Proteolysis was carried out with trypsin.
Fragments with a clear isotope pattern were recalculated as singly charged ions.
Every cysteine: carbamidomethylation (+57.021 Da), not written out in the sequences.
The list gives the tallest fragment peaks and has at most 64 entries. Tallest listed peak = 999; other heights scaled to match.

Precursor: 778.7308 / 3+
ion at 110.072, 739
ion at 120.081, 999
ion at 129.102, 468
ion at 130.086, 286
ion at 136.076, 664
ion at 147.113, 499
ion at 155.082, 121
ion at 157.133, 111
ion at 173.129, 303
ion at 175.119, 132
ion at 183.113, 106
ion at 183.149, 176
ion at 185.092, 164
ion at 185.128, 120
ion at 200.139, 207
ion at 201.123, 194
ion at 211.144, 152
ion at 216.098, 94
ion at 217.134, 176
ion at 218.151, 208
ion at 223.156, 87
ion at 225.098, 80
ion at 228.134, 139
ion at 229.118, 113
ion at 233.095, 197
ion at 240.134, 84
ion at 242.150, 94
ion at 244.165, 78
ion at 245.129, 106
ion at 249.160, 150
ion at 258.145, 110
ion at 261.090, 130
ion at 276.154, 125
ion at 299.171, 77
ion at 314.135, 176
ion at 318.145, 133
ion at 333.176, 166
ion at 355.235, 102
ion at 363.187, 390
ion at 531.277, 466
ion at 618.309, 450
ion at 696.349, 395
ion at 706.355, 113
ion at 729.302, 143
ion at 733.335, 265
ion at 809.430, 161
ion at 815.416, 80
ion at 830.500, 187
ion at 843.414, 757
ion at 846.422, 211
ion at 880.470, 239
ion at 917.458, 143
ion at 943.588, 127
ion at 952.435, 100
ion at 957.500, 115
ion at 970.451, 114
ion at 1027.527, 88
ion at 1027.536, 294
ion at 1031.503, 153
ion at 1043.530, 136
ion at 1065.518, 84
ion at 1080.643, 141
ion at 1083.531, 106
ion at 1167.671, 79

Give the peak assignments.
110.072	immonium H
120.081	immonium F
129.102	y1-18
130.086	y1-17
136.076	immonium Y
147.113	y1
155.082	internal PG
157.133	internal IA-28
185.092	internal SP
185.128	internal IA
200.139	y2-18
201.123	y2-17
217.134	a2
218.151	y2
228.134	internal LN
229.118	internal LD
242.150	internal LGA
245.129	b2
299.171	internal LNA
314.135	internal PTD
318.145	internal PGY
333.176	y3
531.277	y5
618.309	y6
706.355	b7
733.335	y7
815.416	a8
843.414	b8
846.422	y8
917.458	y9
1027.536	b10
1031.503	y10

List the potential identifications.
{"FPGYLGAHIAYLNALDSPTDAK": 0.99}

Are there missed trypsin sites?
Missed cleavages: none.

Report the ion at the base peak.
You are looking at immonium F at m/z 120.081, which corresponds to the immonium ion of phenylalanine.

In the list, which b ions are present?
b2, b7, b8 and b10.

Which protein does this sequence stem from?
Tripeptidyl-peptidase 2 (LOC118270623, A0A9R0DX03, Spodoptera frugiperda), residues 1128 to 1149.